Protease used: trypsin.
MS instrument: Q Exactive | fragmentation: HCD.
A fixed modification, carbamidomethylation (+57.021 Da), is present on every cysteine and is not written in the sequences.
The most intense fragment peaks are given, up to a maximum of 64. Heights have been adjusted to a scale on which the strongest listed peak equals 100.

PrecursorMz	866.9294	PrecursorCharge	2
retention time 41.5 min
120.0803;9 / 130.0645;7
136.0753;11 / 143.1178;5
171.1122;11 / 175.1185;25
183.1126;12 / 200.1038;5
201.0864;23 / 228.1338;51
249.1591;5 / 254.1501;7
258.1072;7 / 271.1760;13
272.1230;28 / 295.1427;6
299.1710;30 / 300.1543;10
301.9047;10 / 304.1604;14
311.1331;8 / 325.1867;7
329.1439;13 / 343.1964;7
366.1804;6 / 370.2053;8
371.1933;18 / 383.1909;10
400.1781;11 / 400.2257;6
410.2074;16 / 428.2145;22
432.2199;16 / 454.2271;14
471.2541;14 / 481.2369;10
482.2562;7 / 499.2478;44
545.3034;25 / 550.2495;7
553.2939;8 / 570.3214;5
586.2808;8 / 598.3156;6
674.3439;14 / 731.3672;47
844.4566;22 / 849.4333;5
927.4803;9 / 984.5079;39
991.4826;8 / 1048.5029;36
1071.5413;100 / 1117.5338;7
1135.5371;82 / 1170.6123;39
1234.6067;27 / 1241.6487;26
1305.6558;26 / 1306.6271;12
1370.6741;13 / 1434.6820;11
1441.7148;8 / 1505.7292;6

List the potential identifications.
1) GAVAEAVSGM(+15.99)LGELQER, 0.99

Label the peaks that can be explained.
internal AV-CO = 143.1178, internal AV = 171.1122, y1+ = 175.1185, internal AE = 201.0864, b3+ = 228.1338, internal QE = 258.1072, a4+ = 271.1760, internal AEA = 272.1230, b4+ = 299.1710, internal VAE = 300.1543, y2+ = 304.1604, internal ELQ = 371.1933, b5-H2O+ = 410.2074, b5+ = 428.2145, y3+ = 432.2199, a6+ = 471.2541, b6-H2O+ = 481.2369, b6+ = 499.2478, y4+ = 545.3034, a7+ = 570.3214, b7+ = 598.3156, y5+ = 674.3439, y6+ = 731.3672, y7+ = 844.4566, y9-CH4SO+ = 984.5079, y8+ = 991.4826, y9+ = 1048.5029, y10-CH4SO+ = 1071.5413, y10-H2O+ = 1117.5338, y10+ = 1135.5371, y11-CH4SO+ = 1170.6123, y11+ = 1234.6067, y12-CH4SO+ = 1241.6487, y12+ = 1305.6558, y13+ = 1434.6820, y14+ = 1505.7292

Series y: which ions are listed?
y1, y2, y3, y4, y5, y6, y7, y8, y9, y10, y11, y12, y13 and y14.